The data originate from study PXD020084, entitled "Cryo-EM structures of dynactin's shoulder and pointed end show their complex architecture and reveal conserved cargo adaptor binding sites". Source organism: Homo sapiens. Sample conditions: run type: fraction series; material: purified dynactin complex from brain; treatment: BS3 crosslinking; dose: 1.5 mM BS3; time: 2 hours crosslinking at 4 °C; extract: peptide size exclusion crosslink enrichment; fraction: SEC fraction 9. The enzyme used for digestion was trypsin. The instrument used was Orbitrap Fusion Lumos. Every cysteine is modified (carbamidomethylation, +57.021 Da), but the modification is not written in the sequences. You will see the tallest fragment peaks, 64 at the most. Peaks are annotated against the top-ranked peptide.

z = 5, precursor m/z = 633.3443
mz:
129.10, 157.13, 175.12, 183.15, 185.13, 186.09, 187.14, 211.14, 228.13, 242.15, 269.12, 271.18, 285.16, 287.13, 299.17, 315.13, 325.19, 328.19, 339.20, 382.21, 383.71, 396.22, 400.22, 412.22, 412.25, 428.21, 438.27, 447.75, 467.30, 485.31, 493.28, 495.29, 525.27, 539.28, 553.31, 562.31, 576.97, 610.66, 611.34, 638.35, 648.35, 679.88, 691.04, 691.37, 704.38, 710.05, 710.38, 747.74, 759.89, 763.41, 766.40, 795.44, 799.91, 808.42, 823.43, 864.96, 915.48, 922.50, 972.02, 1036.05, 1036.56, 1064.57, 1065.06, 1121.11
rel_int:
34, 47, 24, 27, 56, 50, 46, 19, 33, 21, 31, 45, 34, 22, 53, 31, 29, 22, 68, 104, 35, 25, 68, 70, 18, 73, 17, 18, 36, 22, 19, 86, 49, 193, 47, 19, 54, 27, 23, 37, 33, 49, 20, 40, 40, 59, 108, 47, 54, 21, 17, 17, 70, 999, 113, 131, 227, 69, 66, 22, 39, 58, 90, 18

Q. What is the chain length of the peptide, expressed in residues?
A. It has 30 residues.

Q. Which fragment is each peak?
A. 157.13 [a2], 175.12 [y1], 183.15 [int. PL-CO], 185.13 [b2], 186.09 [int. QG], 211.14 [int. PL], 228.13 [int. LGG], 242.15 [b3], 285.16 [int. QGV], 299.17 [int. LQG], 315.13 [int. AGDA], 339.20 [int. PLQ], 396.22 [int. PLQG], 400.22 [a5], 428.21 [b5], 493.28 [y8(2+)], 495.29 [int. PLQGV], 525.27 [b6], 539.28 [y13(3+)], 553.31 [y5], 576.97 [y14(3+)], 610.66 [y15(3+)], 638.35 [b7], 648.35 [y16(3+)], 679.88 [y11(2+)], 691.04 [y18(3+)], 691.37 [y18(3+)+i], 710.05 [y19(3+)], 710.38 [y19(3+)+i], 747.74 [y20(3+)], 759.89 [y12(2+)], 766.40 [b8], 795.44 [a9], 799.91 [y13-NH3(2+)], 808.42 [y13(2+)], 823.43 [b9], 864.96 [y14(2+)], 915.48 [y15(2+)], 922.50 [b10], 972.02 [y16(2+)], 1036.05 [y18(2+)], 1036.56 [y18(2+)+i], 1064.57 [y19(2+)], 1065.06 [y19(2+)+i], 1121.11 [y20(2+)]

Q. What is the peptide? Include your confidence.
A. IAGDAPLQGVLGGALTIPCHVHYLRPPPSR
Certainty: 0.99
Other candidates: none

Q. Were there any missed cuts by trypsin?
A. No missed sites.

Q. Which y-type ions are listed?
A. y1, y5, y8, y11, y12, y13, y14, y15, y16, y18, y19 and y20.

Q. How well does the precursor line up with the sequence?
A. Expected m/z 633.3457; deviation -2.2 ppm.